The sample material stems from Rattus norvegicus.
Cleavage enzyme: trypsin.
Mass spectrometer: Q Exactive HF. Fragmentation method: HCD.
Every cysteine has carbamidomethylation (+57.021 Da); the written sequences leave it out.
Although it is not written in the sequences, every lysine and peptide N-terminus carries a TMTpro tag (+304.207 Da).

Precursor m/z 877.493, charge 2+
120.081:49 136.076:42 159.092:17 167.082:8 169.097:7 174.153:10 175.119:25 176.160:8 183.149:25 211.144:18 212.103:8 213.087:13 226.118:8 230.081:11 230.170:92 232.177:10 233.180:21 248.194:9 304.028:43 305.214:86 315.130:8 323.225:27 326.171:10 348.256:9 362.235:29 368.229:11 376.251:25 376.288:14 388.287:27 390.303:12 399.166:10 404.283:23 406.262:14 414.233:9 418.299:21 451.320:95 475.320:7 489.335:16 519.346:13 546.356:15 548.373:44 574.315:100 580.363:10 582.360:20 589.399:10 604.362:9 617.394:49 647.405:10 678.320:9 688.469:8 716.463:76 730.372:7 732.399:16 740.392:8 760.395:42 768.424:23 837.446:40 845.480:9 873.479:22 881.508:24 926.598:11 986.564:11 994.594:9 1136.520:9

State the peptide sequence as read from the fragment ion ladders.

For the precursor at m/z 877.493 in charge state 2+, the neutral mass is 1752.971 Da.

Stepping through the y ions from the C-terminus, beginning from water plus a proton (19.018):
y1 451.320: +432.302 = K(+304.21)
y2 582.360: +131.040 = M
y? 768.424: +186.064 = a gap, perhaps W, or A + D, or E + G
y? 881.508: +113.084 = L/I
y? 994.594: +113.086 = L/I
What is left from the last y ion to MH+: 759.38 = a gap that this step does not resolve

b ladder (N-terminus first), start = proton (1.007):
b1 362.235: +361.228 = G with the terminal +304.21
b3 574.315: +212.080 = a gap, perhaps D + P
b4 760.395: +186.080 = W
b5 873.479: +113.084 = L/I
b6 986.564: +113.085 = L/I

These steps get as far as G[212.080 Da]WLL[186.064 Da]MK, leaving the gaps open. L = Leu or Ile.

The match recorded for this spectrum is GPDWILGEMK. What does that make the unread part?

PD accounts for the 212.080 gap (calc. 212.080).
GE accounts for the 186.064 gap (calc. 186.064).
Whole peptide: calculated 1752.973 Da, measured 1752.971.

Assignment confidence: high
Ion assignments:
m/z 159.092: imm. W
m/z 305.214: tag ion
m/z 362.235: b1
m/z 399.166: internal-PDW
m/z 451.320: y1
m/z 574.315: b3
m/z 582.360: y2
m/z 732.399: a4
m/z 760.395: b4
m/z 768.424: y4
m/z 845.480: a5
m/z 873.479: b5
m/z 881.508: y5
m/z 986.564: b6
m/z 994.594: y6